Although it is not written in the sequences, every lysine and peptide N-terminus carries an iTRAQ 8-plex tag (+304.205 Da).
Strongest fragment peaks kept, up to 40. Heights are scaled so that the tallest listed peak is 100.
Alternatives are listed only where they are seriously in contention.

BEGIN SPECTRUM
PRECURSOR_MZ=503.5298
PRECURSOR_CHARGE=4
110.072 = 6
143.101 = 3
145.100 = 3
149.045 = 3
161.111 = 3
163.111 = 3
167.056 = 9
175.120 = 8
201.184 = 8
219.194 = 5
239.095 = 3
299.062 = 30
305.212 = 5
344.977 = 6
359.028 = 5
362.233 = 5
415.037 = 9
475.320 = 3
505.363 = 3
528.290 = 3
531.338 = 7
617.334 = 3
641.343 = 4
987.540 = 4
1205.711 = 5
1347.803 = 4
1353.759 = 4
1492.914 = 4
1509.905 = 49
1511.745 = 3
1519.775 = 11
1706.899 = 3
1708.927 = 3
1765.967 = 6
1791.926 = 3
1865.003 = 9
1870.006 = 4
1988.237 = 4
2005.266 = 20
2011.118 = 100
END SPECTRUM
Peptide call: GLP[Oxidation]GERGRVGAP[Oxidation]GPAGAR
Confidence: 0.35
Annotation:
175.120 → y1
305.212 → cleaved tag
362.233 → b1
475.320 → b2
528.290 → y6
641.343 → y7
987.540 → b7
1353.759 → b11-17
1519.775 → y16-17
1708.927 → b15
1765.967 → b16
2011.118 → parent

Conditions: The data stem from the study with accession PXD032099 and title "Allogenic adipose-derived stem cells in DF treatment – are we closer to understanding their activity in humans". Sample from Homo sapiens. The sample: material: wound scraping; clinical group: neuropathic diabetic foot ulcer. Peptides were produced with trypsin as the protease. Mass spectrometer used: Q Exactive. Charge deconvolution was applied to those fragments whose charge was readable.